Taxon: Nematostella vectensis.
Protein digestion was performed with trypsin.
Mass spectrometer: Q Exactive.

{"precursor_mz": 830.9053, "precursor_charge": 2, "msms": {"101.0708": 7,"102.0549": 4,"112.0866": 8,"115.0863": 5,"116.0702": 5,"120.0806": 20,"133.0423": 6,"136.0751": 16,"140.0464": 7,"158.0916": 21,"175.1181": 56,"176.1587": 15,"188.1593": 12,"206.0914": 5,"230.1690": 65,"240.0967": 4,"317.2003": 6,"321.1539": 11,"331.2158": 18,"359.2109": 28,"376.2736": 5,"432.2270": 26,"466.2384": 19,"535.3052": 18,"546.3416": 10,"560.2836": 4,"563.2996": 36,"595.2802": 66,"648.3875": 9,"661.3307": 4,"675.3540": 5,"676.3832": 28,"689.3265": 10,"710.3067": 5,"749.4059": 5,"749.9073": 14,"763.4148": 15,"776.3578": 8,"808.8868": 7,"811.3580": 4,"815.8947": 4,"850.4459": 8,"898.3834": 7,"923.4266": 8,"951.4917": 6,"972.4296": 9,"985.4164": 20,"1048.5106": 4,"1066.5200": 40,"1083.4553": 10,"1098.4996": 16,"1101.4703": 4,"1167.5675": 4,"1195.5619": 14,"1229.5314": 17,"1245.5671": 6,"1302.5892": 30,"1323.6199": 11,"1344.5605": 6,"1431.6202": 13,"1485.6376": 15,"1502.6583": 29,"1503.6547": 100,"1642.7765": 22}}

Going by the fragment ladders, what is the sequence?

The precursor sits at m/z 830.9053 with charge 2+, so the neutral mass is 1659.796 Da.

y ladder, read from the C-terminal end, beginning with water plus a proton (19.018):
y1 175.1181: +156.1003 = R
y3 466.2384: +291.1203 = a gap that could be Q + Y
y4 595.2802: +129.0418 = E
y5 710.3067: +115.0265 = D
y6 811.3580: +101.0513 = T
y7 898.3834: +87.0254 = S
y8 985.4164: +87.0330 = S
y9 1098.4996: +113.0832 = L/I
y10 1245.5671: +147.0675 = F
y11 1302.5892: +57.0221 = G
Final y -> MH+: 358.21 = E with the terminal +229.16

b ions, from the N-terminus, starting at a proton (1.007):
b1 359.2109: +358.2036 = E with the terminal +229.16
b3 563.2996: +204.0887 = a gap that could be F + G
b4 676.3832: +113.0836 = L/I
b5 763.4148: +87.0316 = S
b6 850.4459: +87.0311 = S
b7 951.4917: +101.0458 = T
b8 1066.5200: +115.0283 = D
b9 1195.5619: +129.0419 = E
b10 1323.6199: +128.0580 = Q
Gap from the last b ion to MH+ - H2O: 319.17 = a gap that could be R + Y

The complement of y 175.1181 lies 163.07 from b 1323.6199: Y

(+229.16)-EGFISSTDEQYR matches; calculated mass 1659.794 Da. The ladders do not distinguish L from I.

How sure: 0.99
Identified fragments:
175.1181,y1
466.2384,y3
595.2802,y4
710.3067,y5
811.3580,y6
898.3834,y7
985.4164,y8
1098.4996,y9
1245.5671,y10
1302.5892,y11
359.2109,b1
563.2996,b3
676.3832,b4
763.4148,b5
850.4459,b6
951.4917,b7
1066.5200,b8
1195.5619,b9
1323.6199,b10
158.0916,y1-NH3
321.1539,y2-NH3
1048.5106,b8-H2O
331.2158,a1
535.3052,a3
648.3875,a4
1167.5675,a9
101.0708,immonium Q
102.0549,immonium E
112.0866,immonium R-NH3
120.0806,immonium F
136.0751,immonium Y
230.1690,tag ion